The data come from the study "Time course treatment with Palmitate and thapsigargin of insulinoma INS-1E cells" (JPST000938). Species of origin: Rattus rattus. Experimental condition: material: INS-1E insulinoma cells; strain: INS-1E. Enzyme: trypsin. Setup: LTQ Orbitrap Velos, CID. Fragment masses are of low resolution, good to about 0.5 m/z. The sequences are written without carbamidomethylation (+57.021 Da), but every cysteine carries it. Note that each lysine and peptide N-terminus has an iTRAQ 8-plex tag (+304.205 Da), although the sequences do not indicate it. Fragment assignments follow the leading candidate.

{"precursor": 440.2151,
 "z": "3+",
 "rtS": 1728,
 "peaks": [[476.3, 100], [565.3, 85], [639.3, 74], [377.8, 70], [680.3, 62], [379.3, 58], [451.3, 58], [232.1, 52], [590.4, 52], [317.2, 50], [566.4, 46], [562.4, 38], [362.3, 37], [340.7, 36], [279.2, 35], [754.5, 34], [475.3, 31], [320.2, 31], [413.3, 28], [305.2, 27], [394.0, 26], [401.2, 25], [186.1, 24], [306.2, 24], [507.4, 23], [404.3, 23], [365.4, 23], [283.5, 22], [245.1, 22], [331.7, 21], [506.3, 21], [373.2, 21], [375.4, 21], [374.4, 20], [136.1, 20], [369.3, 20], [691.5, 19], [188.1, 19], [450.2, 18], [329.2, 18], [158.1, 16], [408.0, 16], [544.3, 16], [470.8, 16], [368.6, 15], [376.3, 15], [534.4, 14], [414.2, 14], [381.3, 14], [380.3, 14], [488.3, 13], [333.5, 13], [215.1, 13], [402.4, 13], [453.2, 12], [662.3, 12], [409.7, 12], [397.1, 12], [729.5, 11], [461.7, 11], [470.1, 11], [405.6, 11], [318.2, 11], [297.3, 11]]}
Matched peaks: {"y2 +GR": 232.1, "y3 +F": 379.3, "y5 +EG": 565.3, "y6 +D": 680.3, "y6++": 340.7, "b1 +G": 362.3, "b2 +N": 476.3, "b3 +Y": 639.3, "b4 +D": 754.5, "b4++": 377.8, "b7++ +EGF": 544.3, "y1-NH3": 158.1, "y2-NH3": 215.1, "imm. Y": 136.1, "y3 isotope": 380.3}
First choice: GNYDEGFGR (prob. 99%)
Molecular formula: C50[13C]7H83N16[15N]O19
Calculated mass: 1317.6256 Da
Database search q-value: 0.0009
Precursor neutral mass: 1317.623 Da